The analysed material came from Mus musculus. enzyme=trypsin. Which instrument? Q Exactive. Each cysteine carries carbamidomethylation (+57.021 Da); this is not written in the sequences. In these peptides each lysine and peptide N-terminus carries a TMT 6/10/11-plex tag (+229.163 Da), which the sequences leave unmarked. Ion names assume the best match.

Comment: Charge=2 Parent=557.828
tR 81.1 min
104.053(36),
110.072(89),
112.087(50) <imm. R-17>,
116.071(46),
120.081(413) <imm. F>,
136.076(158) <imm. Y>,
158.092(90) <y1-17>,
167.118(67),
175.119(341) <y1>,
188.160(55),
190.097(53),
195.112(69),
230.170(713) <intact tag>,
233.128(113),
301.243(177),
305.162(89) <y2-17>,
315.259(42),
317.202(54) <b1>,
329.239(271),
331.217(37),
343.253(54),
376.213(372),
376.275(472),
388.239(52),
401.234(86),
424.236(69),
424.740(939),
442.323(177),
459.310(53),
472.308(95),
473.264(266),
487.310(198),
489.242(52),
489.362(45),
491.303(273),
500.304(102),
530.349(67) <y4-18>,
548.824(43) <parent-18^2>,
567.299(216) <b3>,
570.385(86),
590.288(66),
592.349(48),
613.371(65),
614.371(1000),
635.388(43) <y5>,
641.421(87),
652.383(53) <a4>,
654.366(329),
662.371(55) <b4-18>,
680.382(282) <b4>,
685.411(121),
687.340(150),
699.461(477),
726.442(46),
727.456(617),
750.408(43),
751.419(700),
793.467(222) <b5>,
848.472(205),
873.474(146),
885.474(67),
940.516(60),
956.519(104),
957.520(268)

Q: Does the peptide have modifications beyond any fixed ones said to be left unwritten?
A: Modifications to report: none.

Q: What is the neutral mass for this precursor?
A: Take the m/z, subtract 1.00728, multiply what remains by 2, and you get 1113.641 Da.

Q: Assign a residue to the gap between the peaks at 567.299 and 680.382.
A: For a gap of 113.083, the match is leucine or isoleucine (L/I), with residue mass 113.084.

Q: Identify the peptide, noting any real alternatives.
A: SYSLLFR (near certain)
Another precursor seems to contribute: VLQDMGLPTGAEGR [z=3] - b2 442.323, y5 489.242, b3 570.385, y6 590.288, b4 685.411, y7 687.340, b6 873.474